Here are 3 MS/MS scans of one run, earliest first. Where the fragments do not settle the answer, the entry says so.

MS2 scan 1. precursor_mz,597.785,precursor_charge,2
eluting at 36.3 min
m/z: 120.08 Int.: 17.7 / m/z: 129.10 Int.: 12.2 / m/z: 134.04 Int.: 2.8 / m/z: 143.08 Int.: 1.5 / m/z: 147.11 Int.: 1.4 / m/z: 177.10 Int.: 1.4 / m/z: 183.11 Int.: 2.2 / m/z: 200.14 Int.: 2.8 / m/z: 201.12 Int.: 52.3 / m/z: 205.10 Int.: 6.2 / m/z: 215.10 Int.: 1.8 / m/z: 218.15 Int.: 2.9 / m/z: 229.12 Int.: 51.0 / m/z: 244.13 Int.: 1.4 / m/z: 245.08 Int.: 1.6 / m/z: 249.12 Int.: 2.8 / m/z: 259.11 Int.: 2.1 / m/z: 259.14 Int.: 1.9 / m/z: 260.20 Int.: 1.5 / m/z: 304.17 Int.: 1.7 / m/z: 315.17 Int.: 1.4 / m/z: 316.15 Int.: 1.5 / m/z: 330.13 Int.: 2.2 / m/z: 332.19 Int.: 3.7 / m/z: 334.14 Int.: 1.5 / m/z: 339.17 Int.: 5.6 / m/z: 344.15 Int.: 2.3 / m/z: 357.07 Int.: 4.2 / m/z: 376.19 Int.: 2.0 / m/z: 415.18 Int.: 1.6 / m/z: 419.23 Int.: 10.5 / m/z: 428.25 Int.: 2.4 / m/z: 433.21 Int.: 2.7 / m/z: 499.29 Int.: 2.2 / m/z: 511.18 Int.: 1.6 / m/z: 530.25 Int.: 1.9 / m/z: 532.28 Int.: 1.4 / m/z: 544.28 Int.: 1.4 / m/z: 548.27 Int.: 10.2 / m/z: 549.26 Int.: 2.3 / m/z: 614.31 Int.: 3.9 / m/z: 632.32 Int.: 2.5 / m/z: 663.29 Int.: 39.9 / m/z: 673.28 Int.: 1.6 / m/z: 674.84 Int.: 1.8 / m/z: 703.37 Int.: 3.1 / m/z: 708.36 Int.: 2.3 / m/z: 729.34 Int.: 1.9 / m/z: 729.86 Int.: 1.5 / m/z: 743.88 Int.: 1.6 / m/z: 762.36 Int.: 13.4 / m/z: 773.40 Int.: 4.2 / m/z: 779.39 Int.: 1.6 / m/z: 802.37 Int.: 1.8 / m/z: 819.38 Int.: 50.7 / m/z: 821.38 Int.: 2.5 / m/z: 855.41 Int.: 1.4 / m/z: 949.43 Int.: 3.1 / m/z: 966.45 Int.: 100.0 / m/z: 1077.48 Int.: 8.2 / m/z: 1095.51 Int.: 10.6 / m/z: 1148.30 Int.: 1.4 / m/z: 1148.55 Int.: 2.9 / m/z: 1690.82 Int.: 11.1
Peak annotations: 966.45: y8, 201.12: a2, 229.12: b2, 819.38: b7, 663.29: b6, 1095.51: y9, 548.27: b5, 1077.48: y9-H2O, 949.43: y8-NH3, 376.19: b3, 530.25: b5-H2O, 802.37: b7-NH3, 532.28: y4
Ranked matches:
1. VEFATDRVEE [probable]

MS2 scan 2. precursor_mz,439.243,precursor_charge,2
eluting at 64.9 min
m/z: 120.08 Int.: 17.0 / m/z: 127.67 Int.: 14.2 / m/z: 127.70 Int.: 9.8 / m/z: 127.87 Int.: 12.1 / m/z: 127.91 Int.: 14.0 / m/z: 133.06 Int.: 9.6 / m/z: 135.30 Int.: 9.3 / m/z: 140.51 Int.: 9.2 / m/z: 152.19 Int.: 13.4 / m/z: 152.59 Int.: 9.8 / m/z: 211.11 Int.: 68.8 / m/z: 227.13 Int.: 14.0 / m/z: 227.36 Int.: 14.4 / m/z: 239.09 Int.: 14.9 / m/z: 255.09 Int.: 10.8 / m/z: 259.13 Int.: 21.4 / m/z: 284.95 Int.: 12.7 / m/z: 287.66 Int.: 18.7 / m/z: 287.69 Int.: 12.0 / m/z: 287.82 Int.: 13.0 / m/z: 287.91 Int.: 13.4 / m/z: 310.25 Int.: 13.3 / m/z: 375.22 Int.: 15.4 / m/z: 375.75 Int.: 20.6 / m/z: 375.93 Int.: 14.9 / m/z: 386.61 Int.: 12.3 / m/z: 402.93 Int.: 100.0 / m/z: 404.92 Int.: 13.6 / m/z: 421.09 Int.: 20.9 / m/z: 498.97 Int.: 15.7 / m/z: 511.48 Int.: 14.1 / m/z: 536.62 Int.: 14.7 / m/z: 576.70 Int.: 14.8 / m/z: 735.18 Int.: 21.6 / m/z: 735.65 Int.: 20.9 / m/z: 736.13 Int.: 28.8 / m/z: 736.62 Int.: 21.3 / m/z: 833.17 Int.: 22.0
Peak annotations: no assignments
Ranked matches: none found

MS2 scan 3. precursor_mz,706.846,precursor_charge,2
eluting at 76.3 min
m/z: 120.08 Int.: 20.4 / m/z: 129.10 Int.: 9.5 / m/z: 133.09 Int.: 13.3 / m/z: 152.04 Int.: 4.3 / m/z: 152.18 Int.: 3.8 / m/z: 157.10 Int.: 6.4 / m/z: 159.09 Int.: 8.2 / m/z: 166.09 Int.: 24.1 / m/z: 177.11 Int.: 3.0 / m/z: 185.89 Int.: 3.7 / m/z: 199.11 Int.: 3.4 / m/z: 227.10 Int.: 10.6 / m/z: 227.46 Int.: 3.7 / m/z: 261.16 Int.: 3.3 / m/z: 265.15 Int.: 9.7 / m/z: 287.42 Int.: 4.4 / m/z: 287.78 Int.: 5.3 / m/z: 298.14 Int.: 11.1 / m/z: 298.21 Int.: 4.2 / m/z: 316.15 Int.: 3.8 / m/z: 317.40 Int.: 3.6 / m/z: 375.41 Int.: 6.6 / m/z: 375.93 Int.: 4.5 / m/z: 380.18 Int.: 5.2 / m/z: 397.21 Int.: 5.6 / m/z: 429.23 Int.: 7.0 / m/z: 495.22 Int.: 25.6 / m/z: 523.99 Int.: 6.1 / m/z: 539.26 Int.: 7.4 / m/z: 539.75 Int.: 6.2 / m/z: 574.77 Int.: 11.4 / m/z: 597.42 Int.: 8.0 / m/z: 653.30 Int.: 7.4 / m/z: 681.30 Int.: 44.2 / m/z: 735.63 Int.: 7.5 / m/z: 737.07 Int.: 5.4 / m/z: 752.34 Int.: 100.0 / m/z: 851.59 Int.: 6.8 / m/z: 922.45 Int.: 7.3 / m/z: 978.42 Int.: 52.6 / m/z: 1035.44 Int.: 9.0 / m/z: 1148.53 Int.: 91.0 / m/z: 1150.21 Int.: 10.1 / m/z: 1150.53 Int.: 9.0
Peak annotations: 752.34: b6, 1148.53: b10, 978.42: b8, 681.30: b5, 495.22: b4, 166.09: y1, 120.08: Imm-F, 574.77: b10^2, 298.14: internal APE, 227.10: internal PE, 265.15: y2, 129.10: internal GV-CO, 159.09: Imm-W, 653.30: a5, 157.10: internal GV, 397.21: internal PELG, 199.11: internal PE-CO
Ranked matches:
1. DELHWAPELGVF [probable]

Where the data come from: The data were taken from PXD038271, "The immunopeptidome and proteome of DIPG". The sample was obtained from Homo sapiens. Cell pellets lysed in IGEPAL buffer; serial immunoaffinity capture (BB7.2 then W6/32); acid elution, 5 kDa filter, C18 desalting, iRT spike; nanoLC-MS/MS on Q Exactive Plus, DDA, HCD. The peptides were not produced by a protease digestion step.